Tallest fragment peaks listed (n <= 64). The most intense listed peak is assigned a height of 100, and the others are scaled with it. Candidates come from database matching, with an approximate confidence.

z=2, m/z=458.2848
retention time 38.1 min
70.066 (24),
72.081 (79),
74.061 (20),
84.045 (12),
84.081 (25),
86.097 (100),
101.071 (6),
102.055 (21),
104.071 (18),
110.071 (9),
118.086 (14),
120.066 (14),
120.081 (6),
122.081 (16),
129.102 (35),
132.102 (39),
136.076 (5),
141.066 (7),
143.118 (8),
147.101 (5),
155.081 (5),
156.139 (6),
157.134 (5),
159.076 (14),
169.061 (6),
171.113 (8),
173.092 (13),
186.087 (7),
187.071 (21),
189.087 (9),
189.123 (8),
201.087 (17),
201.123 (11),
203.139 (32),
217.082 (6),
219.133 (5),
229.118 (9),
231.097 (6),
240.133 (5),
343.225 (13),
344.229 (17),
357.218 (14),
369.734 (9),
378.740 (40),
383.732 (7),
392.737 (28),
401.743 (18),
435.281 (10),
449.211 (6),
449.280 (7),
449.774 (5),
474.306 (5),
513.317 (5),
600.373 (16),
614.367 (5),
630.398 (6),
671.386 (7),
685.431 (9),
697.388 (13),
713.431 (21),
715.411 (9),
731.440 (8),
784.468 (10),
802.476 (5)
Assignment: LDRKTVAL 95%
Modifications: none; Elemental formula: C40H74N12O12; Backbone bonds with an ion: 6 of 7; Source protein: Serine/threonine-protein kinase Nek6 (NEK6, Q9HC98); Precursor neutral mass: 914.555 Da; Residues the ladder does not order: R3-K4
Fragment matches: 72.081 is imm. V, 74.061 is imm. T, 84.081 is imm. K-NH3, 86.097 is imm. L/I, 132.102 is y1, 143.118 is int. VA-CO, 171.113 is int. VA, 201.123 is a2, 203.139 is y2, 229.118 is b2, 344.229 is y6^2, 357.218 is b6^2, 383.732 is b7-H2O^2, 392.737 is b7^2, 401.743 is y7^2, 449.280 is p-H2O^2, 449.774 is p-NH3^2, 513.317 is b4, 614.367 is b5, 685.431 is a6, 713.431 is b6, 784.468 is b7, 802.476 is y7

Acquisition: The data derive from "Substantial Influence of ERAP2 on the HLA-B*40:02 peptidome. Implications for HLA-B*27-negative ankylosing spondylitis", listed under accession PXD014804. The sample was prepared from Homo sapiens. The peptides under study were measured in the absence of a protease digestion step. The peptide ions were fragmented by HCD; the mass spectrometer was Q Exactive.